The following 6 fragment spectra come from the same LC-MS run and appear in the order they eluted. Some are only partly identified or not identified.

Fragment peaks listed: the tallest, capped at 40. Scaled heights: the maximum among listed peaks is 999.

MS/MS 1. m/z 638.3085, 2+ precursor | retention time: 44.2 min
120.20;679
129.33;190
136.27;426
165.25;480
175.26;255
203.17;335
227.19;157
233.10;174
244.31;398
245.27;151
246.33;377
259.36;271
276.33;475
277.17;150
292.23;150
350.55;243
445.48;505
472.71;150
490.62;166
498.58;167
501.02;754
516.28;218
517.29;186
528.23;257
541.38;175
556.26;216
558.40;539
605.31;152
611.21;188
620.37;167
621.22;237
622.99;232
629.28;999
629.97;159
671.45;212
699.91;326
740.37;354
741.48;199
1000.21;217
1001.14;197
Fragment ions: 244.31 [y2 +PK] | 445.48 [y5 +GGS] | 558.40 [y6 +I] | 671.45 [y7 +L] | 203.17 [b2 +SD] | 605.31 [b6] | 227.19 [y2-NH3] | 541.38 [y6-NH3] | 175.26 [a2] | 246.33 [a3] | 629.28 [precursor-H2O^2]
Shortlist:
  SDAN(+0.98)TDLIGGSPK (0.90)

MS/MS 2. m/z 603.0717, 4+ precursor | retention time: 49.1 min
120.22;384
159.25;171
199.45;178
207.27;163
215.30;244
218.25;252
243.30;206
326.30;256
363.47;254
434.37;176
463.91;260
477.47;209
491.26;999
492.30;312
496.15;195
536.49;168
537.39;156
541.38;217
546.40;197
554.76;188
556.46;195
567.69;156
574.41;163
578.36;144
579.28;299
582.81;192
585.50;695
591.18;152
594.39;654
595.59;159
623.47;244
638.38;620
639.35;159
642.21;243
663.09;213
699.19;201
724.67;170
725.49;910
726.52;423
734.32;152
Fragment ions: 434.37 [y4] | 491.26 [y5 +G] | 638.38 [y6 +F] | 725.49 [y7 +S] | 243.30 [b2 +LE] | 477.47 [b4 +PH] | 536.49 [b9^2] | 699.19 [b12^2 +PID] | 215.30 [a2] | 363.47 [y3 or y7^2] | 120.22 [immonium F] | 492.30 [y5 M+1] | 639.35 [y6 M+1] | 726.52 [y7 M+1]
Shortlist:
  LEPHKPQQIPIDSTVSFGASTR at M+1 (0.85)

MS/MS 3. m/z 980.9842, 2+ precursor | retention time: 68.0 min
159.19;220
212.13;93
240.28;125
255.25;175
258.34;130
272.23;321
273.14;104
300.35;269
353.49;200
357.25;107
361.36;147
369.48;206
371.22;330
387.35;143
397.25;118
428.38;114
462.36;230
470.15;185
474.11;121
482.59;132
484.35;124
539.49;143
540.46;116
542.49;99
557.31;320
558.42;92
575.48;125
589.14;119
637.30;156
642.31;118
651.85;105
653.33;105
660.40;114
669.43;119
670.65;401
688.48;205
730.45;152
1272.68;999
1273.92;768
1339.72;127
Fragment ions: 589.14 [y10^2] | 300.35 [b2 +WL] | 387.35 [b3 +S] | 575.48 [b5 +TS] | 688.48 [b6 +I] | 428.38 [y4-H2O] | 369.48 [b3-H2O] | 557.31 [b5-H2O] | 670.65 [b6-H2O] | 272.23 [a2] | 558.42 [b5-H2O M+1]
Shortlist:
  WLSTSIPEAQWQ(+0.98)SSLAR (0.15)
  WLSTSIPEAQ(+0.98)WQSSLAR (0.10)
  WLSTSIPEAQWQSSLAR at M+1 (0.05)

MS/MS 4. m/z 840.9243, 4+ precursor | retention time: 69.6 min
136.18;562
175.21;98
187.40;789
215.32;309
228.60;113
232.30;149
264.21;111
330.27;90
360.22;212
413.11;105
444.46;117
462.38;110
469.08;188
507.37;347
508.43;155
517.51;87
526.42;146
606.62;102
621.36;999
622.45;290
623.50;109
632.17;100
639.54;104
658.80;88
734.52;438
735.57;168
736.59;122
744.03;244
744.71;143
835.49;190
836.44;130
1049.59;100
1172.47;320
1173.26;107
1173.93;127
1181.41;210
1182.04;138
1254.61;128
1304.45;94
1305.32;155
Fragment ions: 175.21 [y1 +R] | 232.30 [y2 +G] | 360.22 [y3 +Q] | 507.37 [y4 +F] | 621.36 [y5 +N] | 734.52 [y6 +L] | 835.49 [y7 +T] | 215.32 [b2 +TL] | 1181.41 [b21^2] | 526.42 [b5-H2O] | 639.54 [b6-H2O] | 1172.47 [b21-H2O^2] | 1304.45 [b23-H2O^2] | 187.40 [a2] | 136.18 [immonium Y] | 508.43 [y4 M+1] | 622.45 [y5 M+1] | 735.57 [y6 M+1] | 836.44 [y7 M+1]
Shortlist:
  TLESLIELHNKPPIWNEDSGSYTLNFQGR at M+2 (0.65)
  TLESLIELHNKPPIWN(+0.98)EDSGSYTLNFQGR at M+1 (0.10)
  TLESLIELHN(+0.98)KPPIWNEDSGSYTLNFQGR at M+1 (0.10)

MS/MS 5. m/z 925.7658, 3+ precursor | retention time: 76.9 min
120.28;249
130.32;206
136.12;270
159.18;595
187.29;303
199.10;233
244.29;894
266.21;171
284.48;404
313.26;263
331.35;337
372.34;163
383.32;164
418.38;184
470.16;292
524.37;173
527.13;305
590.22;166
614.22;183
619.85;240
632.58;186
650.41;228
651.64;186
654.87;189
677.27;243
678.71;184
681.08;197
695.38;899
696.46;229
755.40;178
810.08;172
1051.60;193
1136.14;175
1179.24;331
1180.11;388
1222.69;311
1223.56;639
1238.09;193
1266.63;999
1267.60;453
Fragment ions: 284.48 [y2 +HK] | 383.32 [y3 +V] | 695.38 [y6 +PQS] | 1051.60 [y9 +LEN] | 654.87 [y11^2 +AW] | 810.08 [y13^2 +YF] | 1179.24 [y19^2] | 1222.69 [y20^2 +S] | 244.29 [b3 +SGV] | 331.35 [b4 +S] | 418.38 [b5 +S] | 130.32 [y1-NH3] | 266.21 [y2-H2O] | 313.26 [b4-H2O] | 650.41 [b7-H2O] | 470.16 [y8^2 or y4] | 120.28 [immonium F] | 136.12 [immonium Y] | 159.18 [immonium W] | 696.46 [y6 M+1]
Shortlist:
  SGVSSSYVEEMYFAWLENPQSVHK at M+1 (0.80)

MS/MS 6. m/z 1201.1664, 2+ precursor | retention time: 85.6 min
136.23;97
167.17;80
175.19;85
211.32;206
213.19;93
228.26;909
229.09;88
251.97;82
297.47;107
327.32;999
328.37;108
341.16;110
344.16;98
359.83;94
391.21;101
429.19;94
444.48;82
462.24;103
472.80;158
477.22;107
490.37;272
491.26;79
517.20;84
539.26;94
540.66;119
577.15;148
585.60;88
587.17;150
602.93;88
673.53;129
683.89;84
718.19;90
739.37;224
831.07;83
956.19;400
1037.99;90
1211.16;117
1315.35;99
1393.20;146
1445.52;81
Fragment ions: 956.19 [y18^2] | 1037.99 [y19^2 +Y] | 228.26 [b2 +VQ] | 327.32 [b3 +V] | 490.37 [b4 +Y] | 587.17 [b5 +P] | 211.32 [b2-NH3] | 462.24 [a4] | 136.23 [immonium Y] | 491.26 [b4 M+1]
Shortlist:
  VQVYPPVGAMSVLTQLQESLLK at M+1 (0.55)

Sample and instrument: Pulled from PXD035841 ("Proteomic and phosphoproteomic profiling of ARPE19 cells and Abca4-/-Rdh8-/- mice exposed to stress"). The study covers Homo sapiens and Mus musculus. Retinas lysed in urea buffer, FASP trypsin digestion, C18 desalting; TiO2 phosphopeptide enrichment for phospho runs. Nano-LC on 50 cm PepMap C18, Orbitrap Fusion Lumos, data-dependent stepped HCD, label-free quantification. Conditions of this sample: genotype: Abca4-/-Rdh8-/- double knockout; material: retina. The digestion used trypsin. Note that the data were acquired on Orbitrap Fusion Lumos with HCD fragmentation. Fragment tolerance: 0.5 m/z.